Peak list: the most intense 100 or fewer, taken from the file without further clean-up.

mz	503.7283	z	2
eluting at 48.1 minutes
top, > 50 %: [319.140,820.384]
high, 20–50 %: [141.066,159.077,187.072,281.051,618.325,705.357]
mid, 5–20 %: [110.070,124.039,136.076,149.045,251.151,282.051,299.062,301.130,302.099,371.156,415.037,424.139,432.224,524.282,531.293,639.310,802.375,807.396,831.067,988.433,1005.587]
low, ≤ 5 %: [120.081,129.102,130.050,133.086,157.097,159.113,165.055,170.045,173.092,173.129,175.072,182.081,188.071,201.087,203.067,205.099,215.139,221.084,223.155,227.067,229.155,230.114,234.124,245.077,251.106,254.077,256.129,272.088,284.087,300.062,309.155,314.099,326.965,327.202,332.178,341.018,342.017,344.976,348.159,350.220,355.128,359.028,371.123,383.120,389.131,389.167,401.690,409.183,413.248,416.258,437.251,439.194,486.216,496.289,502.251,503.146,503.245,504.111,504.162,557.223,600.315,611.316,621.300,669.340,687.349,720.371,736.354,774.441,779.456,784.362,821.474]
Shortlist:
- GEDSSVIHY - 0.99
PTMs: none
Precursor error: +1.7 ppm
Intensity explained: 57%
Bond coverage: 7 of 8
Protein match: Chromodomain-helicase-DNA-binding protein 4 (CHD4, Q14839)
Species: Homo sapiens
Matched peaks:
182.081	y1
319.140	y2
432.224	y3
531.293	y4
618.325	y5
705.357	y6
820.384	y7
187.072	b2
302.099	b3
389.131	b4
301.130	y2-18
600.315	y5-18
687.349	y6-18
802.375	y7-18
401.690	y7-18^2
284.087	b3-18
371.123	b4-18
557.223	b6-18
159.077	a2
175.072	internal-SS
203.067	internal-DS
223.155	internal-IH-28
227.067	internal-ED-18
245.077	internal-ED
251.151	internal-IH
350.220	internal-VIH
389.167	internal-DSSV
437.251	internal-SVIH
110.070	immonium H
136.076	immonium Y

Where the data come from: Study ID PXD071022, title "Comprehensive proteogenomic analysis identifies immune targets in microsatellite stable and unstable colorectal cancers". The sample comes from Homo sapiens. Conditions of this sample: material: primary tumor tissue (colon); clinical group: colorectal signet ring cell carcinoma; extract: HLA class I peptides (W6/32 immunoprecipitation). The analysis was done without digesting the sample with a protease. Spectra were acquired on Orbitrap Ascend.